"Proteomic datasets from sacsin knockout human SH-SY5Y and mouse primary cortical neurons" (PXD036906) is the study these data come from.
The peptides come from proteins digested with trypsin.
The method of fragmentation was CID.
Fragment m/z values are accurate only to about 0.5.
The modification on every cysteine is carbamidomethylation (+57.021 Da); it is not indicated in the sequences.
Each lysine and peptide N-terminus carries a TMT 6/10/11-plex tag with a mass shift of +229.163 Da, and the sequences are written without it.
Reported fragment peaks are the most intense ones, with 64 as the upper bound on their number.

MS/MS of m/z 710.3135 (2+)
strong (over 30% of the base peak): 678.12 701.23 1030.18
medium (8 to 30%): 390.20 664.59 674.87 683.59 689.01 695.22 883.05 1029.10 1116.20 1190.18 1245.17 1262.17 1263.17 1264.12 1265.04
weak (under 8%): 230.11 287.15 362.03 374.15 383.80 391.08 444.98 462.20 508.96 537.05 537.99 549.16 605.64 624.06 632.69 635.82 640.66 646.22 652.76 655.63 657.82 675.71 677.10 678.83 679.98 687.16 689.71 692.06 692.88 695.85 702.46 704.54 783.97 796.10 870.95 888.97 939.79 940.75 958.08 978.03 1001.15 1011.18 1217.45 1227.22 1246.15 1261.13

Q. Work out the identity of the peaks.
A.
549.16: y5
796.10: y7
883.05: y8
1030.18: y9
537.05: b2
624.06: b3
783.97: b4
958.08: b6
1029.10: b7
1116.20: b8
1245.17: b9
444.98: y4-NH3
1011.18: b7-H2O
1227.22: b9-H2O
362.03: a1
508.96: a2
1001.15: a7
701.23: precursor-H2O++
537.99: b2 13C
1246.15: b9 13C

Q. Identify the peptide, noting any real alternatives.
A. CFSCSSASER (confidence 99%)

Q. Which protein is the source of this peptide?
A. RAS protein activator like 2 (Rasal2, E9PW37), residues 284 to 293.